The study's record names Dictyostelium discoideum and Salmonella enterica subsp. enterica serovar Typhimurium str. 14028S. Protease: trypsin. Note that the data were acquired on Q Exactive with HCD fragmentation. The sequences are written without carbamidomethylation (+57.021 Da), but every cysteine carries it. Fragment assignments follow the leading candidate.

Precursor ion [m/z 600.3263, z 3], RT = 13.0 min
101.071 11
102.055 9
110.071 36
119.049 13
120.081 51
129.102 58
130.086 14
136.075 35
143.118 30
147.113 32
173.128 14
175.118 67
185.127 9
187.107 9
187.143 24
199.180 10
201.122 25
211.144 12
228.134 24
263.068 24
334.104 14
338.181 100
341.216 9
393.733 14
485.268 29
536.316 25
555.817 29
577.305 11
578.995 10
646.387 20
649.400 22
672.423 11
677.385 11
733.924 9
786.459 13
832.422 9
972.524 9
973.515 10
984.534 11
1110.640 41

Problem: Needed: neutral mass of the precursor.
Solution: The calculation (m/z − 1.00728) × 3 returns 1797.957 Da.

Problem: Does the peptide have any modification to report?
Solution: Yes, report oxidation on M1.

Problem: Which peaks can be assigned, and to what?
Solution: 110.071 is Imm-H; 120.081 is Imm-F; 175.118 is y1; 263.068 is b2; 334.104 is b3; 393.733 is y6++; 536.316 is y4; 555.817 is y9++; 649.400 is y5; 786.459 is y6; 1110.640 is y9

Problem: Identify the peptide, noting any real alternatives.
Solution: M[Oxidation]DAINKPNIHLFITR
Chance of being right: 99%